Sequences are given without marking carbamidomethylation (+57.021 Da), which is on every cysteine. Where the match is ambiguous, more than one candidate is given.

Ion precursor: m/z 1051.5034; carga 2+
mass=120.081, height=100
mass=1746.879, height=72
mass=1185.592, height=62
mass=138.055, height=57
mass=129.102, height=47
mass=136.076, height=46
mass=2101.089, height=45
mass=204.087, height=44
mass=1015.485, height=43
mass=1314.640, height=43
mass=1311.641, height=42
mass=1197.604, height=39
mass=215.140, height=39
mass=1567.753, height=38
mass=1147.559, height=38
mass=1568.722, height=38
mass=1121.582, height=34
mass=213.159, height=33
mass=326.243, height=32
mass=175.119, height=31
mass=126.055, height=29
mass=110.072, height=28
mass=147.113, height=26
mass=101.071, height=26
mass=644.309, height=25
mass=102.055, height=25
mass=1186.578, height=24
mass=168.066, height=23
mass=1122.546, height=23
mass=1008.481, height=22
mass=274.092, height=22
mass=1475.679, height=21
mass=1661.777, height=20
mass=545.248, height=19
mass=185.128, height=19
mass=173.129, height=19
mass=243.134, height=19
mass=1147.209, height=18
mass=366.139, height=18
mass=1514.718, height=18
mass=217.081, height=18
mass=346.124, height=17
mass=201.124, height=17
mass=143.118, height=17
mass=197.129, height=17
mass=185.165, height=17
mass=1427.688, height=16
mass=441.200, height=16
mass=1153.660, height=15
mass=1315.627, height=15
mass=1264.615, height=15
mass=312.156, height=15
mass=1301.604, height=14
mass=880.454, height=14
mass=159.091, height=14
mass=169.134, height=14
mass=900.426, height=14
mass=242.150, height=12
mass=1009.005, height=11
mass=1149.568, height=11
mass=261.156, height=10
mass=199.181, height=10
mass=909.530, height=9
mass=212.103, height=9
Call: ELSEESLEGLEEIVM(+15.99)DGAK(+8.01), highly likely, 90%
Modified residues: oxidation on M15 and a heavy SILAC label on K19 | Chemical formula: C81[13C]6H144N18[15N]2O37S | Precursor error: +2.8 ppm | Explained intensity: 16% | Cleavages seen: 5 of 18 | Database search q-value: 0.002 | Precursor neutral mass: 2100.992 Da | Order taken from the database: E1-L2, S3-L7, G9-L10, E11-V14, M15-K19
Fragment ions: a1 at 102.055, a2 at 215.140, b2 at 243.134, b3-18 at 312.156, b4-18 at 441.200, y5 at 545.248, y9 at 1015.485, y11 at 1185.592, y12 at 1314.640

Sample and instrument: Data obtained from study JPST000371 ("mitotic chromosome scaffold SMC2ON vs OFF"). The sample originates from Gallus gallus. Conditions of this sample: material: mitotic chromosome scaffold; silac mix: SMC2 on versus SMC2 off. The sample was digested using trypsin. Measured on LTQ Orbitrap Velos.